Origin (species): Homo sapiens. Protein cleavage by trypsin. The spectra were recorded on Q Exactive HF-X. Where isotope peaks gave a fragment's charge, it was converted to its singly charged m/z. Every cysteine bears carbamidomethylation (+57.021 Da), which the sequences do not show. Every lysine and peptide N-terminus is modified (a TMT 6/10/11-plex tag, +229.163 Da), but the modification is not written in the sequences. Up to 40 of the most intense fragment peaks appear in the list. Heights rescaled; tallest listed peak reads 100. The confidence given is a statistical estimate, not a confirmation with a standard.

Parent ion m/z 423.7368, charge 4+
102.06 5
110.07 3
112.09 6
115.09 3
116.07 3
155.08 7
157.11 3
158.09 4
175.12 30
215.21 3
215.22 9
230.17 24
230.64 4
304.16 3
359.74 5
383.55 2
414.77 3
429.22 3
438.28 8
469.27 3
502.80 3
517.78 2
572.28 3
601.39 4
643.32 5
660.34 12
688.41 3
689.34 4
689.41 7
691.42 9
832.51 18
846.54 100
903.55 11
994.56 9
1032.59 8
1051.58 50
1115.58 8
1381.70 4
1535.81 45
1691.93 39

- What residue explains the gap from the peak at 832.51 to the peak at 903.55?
  The gap is 71.04, which matches alanine (A), residue mass 71.04.

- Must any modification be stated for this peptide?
  No reportable modification.

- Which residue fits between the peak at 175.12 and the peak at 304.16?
  Here the gap is 129.04, a match for glutamate (E) with its residue mass of 129.04.

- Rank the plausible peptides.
  1. MKNAEAERER [0.99]

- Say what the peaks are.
  102.06 imm E; 112.09 imm R-NH3; 157.11 y1-H2O; 158.09 y1-NH3; 175.12 y1; 230.17 tag ion; 230.64 y3 2+; 304.16 y2; 359.74 b2 2+; 572.28 y4-NH3; 643.32 y5-NH3; 660.34 y5; 832.51 b3; 903.55 b4; 1032.59 b5; 1691.93 p

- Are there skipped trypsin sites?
  Cleavage did not occur after K2 and R8; the total is 2.

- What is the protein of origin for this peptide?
  Structural maintenance of chromosomes protein 2 (SMC2, O95347), residues 780 to 789.

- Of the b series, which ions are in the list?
  b2, b3, b4 and b5.